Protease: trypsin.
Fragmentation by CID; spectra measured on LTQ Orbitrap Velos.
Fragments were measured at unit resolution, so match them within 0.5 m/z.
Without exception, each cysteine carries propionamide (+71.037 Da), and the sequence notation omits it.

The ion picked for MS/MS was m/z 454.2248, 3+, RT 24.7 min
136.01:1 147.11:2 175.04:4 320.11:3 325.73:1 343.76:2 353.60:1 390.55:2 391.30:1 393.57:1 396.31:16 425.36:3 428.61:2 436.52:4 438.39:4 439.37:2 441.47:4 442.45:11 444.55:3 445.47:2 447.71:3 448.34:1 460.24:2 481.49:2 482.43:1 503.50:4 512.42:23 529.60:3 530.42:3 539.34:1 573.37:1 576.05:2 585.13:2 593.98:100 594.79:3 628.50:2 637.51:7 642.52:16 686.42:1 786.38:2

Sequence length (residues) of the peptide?
The peptide is 11 residues long.

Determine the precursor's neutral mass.
Take the m/z, subtract 1.00728, multiply what remains by 3, and you get 1359.653 Da.

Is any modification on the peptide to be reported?
No, nothing to report.

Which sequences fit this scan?
SSYENLQNHIR (confidence 0.99)

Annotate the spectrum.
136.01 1 ?
147.11 2 ?
175.04 4 ?
320.11 3 b3-H2O
325.73 1 ?
343.76 2 ?
353.60 1 ?
390.55 2 ?
391.30 1 ?
393.57 1 ?
396.31 16 y9 3+
425.36 3 ?
428.61 2 ?
436.52 4 ?
438.39 4 ?
439.37 2 ?
441.47 4 ?
442.45 11 ?
444.55 3 ?
445.47 2 ?
447.71 3 y7 2+
448.34 1 ?
460.24 2 ?
481.49 2 ?
482.43 1 ?
503.50 4 ?
512.42 23 y8 2+
529.60 3 ?
530.42 3 ?
539.34 1 ?
573.37 1 ?
576.05 2 ?
585.13 2 ?
593.98 100 y9 2+ or b10 2+
594.79 3 ?
628.50 2 ?
637.51 7 y10 2+
642.52 16 ?
686.42 1 ?
786.38 2 ?

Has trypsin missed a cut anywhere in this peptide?
No, none.

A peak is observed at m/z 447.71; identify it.
That's y7 2+ at m/z 447.71, in other words the last 7 residues (NLQNHIR), charge 2+.

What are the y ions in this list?
y7, y8, y9 and y10.